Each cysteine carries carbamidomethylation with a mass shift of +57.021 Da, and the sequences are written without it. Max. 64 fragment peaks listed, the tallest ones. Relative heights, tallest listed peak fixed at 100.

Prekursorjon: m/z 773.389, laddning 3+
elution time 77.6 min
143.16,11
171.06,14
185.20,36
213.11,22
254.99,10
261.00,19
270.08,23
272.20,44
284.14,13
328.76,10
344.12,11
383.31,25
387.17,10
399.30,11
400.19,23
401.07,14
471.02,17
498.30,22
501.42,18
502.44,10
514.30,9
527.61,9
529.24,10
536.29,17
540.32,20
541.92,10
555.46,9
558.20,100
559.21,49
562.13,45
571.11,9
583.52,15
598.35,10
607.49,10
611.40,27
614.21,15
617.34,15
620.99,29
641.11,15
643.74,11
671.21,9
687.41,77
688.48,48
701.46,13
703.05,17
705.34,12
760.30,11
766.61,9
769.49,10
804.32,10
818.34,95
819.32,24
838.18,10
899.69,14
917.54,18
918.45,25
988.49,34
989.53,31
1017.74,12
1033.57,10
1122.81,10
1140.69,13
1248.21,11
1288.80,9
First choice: VIGIDLGTTNSCVAVMEGTQPR
ID confidence: very strong, 99%
Elemental formula: C96H164N28O34S2; Matched intensity: 53%; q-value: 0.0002; Source protein: Chaperone protein DnaK (dnaK, A9W6R7); Position in protein: 4-25; Organism: Methylorubrum extorquens; Observed mass: 2317.145 Da; Order taken from the database: V1-I2, G7-T8, T9-S11, C12-V13, P21-R22
Peak labels: a2 = 185.20; b2 = 213.11; b3 = 270.08; y2 = 272.20; b4 = 383.31; y3 = 400.19; b5 = 498.30; y4 = 501.42; b11++ = 536.29; y5-H2O = 540.32; y5 = 558.20; y5 13C = 559.21; b12-H2O++ = 607.49; b6 = 611.40; y6 = 687.41; b14++ = 701.46; b8 = 769.49; y7 = 818.34; y7 13C = 819.32; y8 = 917.54; y9 = 988.49

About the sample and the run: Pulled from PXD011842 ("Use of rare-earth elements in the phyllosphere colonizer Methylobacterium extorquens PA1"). organism=Methylorubrum extorquens PA1. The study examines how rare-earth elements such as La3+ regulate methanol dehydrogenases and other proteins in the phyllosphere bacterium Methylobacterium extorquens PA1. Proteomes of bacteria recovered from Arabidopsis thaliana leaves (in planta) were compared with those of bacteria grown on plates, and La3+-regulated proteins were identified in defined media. Conditions of this sample: strain: PA1; material: bacterial cells. The digest was prepared with trypsin. Instrument used: Orbitrap Fusion. Fragmentation used: HCD. Expect fragment mass errors of up to 0.5 m/z.